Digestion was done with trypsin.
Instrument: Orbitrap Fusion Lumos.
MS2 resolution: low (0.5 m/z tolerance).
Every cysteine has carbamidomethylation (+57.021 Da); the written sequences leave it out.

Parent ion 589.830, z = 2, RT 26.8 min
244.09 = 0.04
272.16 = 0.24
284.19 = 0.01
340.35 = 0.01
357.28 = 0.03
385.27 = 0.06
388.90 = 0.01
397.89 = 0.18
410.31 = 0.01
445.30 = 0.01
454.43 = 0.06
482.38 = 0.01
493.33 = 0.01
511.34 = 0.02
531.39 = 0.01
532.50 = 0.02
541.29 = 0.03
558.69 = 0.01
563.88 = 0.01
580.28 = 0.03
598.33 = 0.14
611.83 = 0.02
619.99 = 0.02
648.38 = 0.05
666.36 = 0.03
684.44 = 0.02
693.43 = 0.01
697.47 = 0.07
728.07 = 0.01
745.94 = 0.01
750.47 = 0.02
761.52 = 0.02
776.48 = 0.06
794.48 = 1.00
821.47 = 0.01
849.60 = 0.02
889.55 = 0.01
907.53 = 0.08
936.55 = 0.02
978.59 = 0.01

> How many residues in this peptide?
The peptide is 12 residues long.

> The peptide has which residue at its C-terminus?
K = lysine.

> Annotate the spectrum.
| m/z | ion |
|---|---|
| 284.19 | y2 |
| 541.29 | y5 |
| 598.33 | y6 |
| 697.47 | y7 |
| 794.48 | y8 |
| 397.89 | y8++ |
| 907.53 | y9 |
| 272.16 | b3 |
| 580.28 | y6-H2O |
| 244.09 | a3 |
| 357.28 | a4 |

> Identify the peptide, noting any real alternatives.
GDVLPVGGVTHK (high, 99%)

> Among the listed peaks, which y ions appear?
y2, y5, y6, y7, y8 and y9.

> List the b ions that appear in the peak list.
b3.